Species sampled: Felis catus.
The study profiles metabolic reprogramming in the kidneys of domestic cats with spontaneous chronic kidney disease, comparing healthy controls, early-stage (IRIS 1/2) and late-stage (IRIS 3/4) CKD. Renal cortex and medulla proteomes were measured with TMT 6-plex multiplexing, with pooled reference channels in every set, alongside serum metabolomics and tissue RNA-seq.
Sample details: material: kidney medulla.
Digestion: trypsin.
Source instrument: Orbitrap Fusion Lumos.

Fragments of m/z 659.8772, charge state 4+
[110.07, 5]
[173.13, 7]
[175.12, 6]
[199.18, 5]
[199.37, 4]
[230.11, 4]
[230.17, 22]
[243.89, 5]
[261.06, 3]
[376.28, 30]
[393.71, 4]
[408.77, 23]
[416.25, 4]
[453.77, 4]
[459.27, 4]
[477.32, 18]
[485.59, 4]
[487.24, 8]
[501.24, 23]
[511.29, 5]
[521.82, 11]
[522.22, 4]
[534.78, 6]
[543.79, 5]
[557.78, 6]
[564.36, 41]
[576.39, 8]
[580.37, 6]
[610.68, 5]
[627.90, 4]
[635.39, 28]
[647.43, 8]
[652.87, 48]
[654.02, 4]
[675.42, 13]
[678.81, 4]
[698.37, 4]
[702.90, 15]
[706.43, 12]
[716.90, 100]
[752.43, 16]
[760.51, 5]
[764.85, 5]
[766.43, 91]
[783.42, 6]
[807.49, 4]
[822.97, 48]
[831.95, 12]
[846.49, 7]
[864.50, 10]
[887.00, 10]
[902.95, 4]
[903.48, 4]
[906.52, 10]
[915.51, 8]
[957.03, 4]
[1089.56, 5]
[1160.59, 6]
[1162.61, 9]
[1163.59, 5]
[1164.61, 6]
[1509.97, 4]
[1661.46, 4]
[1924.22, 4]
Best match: (tmt)-QTK(tmt)PEFDQVLQGTAASTK(tmt)
ID confidence: 99%
Mods: a TMT 6/10/11-plex tag on the N-terminus, a TMT 6/10/11-plex tag on K3 and a TMT 6/10/11-plex tag on K18; Molecular formula: C108[13C]12H197N26[15N]3O36; Share of listed intensity explained: 64%; From protein: Exocyst complex component 7 (EXOC7, A0ABI7XY91); Residues: 453-470; Neutral mass: 2635.480 Da
Fragment annotation: 716.90 (b8++) | 766.43 (b9++) | 822.97 (b10++) | 652.87 (b7++) | 564.36 (y3) | 376.28 (y1) | 635.39 (y4) | 408.77 (b3++) | 230.17 (tag ion) | 477.32 (y2) | 706.43 (y5) | 521.82 (b5++) | 864.50 (y7) | 887.00 (b11++) | 915.51 (b12++) | 846.49 (y7-H2O) | 957.03 (b13-H2O++) | 230.11 (internal GTA)